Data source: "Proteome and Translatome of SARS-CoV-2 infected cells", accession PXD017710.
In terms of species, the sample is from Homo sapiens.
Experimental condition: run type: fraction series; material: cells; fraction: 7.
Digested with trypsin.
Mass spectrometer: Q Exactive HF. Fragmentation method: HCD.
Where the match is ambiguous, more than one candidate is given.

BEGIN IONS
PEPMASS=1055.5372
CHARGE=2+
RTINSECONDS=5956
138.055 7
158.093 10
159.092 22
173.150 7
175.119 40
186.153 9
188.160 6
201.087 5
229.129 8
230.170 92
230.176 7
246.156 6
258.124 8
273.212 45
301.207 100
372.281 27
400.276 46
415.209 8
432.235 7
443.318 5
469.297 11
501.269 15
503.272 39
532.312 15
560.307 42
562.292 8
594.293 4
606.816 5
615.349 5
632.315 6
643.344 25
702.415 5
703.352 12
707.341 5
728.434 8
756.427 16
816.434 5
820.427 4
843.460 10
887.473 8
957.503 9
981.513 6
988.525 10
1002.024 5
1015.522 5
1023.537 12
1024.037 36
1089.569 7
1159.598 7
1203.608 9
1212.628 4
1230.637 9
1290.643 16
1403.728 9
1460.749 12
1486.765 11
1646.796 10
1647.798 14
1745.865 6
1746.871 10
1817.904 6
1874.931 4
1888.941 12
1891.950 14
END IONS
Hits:
1) [TMT6plex]-AVC[Carbamidomethyl]M[Oxidation]LSNTTAIAEAWAR - 0.99
Molecular formula: C87[13C]4H149N24[15N]O28S2 | Monoisotopic mass: 2109.0550 Da | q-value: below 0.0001 | Order not shown by the fragments: none
Marked peaks:
* 175.119 = y1
* 246.156 = y2
* 432.235 = y3
* 503.272 = y4
* 632.315 = y5
* 703.352 = y6
* 816.434 = y7
* 887.473 = y8
* 988.525 = y9
* 1089.569 = y10
* 1203.608 = y11
* 1290.643 = y12
* 1403.728 = y13
* 301.207 = b1
* 400.276 = b2
* 560.307 = b3
* 707.341 = b4
* 820.427 = b5
* 158.093 = y1-NH3
* 229.129 = y2-NH3
* 415.209 = y3-NH3
* 1486.765 = y14-CH4SO
* 1646.796 = y15-CH4SO
* 1745.865 = y16-CH4SO
* 643.344 = b4-CH4SO
* 756.427 = b5-CH4SO
* 843.460 = b6-CH4SO
* 957.503 = b7-CH4SO
* 1159.598 = b9-CH4SO
* 1230.637 = b10-CH4SO
* 1460.749 = b12-H2O
* 273.212 = a1
* 372.281 = a2
* 532.312 = a3
* 1023.537 = precursor-CH4SO^2+
* 201.087 = internal-AE
* 258.124 = internal-AW
* 159.092 = imm W
* 230.170 = cleaved tag
* 1647.798 = y15-CH4SO 13C
* 1746.871 = y16-CH4SO 13C